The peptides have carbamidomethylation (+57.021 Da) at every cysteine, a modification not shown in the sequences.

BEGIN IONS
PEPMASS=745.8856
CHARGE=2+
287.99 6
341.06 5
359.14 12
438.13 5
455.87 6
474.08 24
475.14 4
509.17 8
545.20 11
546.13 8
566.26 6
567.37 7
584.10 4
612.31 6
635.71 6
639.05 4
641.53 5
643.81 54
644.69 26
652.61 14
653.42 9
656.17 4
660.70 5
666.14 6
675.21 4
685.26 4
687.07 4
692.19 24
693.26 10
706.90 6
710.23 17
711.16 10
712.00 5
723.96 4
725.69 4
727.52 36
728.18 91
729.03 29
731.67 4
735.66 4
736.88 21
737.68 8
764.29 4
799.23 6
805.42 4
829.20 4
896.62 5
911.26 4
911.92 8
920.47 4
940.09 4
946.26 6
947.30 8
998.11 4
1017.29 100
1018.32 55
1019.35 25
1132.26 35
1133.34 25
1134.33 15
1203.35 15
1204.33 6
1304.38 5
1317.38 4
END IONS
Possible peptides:
1) VSTADPDLFWALR (0.99)
Formula: C69H103N17O20
Precursor mass error: +0.1 ppm
Matched intensity: 47%
Bond coverage: 6 of 12
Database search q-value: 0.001
Source protein: FAD-binding PCMH-type domain-containing protein (KP509_01G101000, A0A8T2VME2)
Assigned peaks:
y3 or b4: 359.14
b5: 474.08
b5 isotope: 475.14
y8++: 509.17
y4: 545.20
y11-H2O++: 643.81
y11++: 652.61
y5-NH3: 675.21
y5: 692.19
y5 isotope: 693.26
p-H2O++: 736.88
b8: 799.23
y6: 805.42
y7: 920.47
b9: 946.26
y8: 1017.29
y8 isotope: 1018.32
y9 or b10: 1132.26
y10 or b11: 1203.35
y11: 1304.38

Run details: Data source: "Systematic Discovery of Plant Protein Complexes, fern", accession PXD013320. Sample species: Ceratopteris richardii. Sample conditions: run type: fraction series; material: frond extract; extract: native extract, size exclusion chromatography. The proteins were cleaved with trypsin. Acquired on Orbitrap Fusion. Fragment tolerance: 0.5 m/z.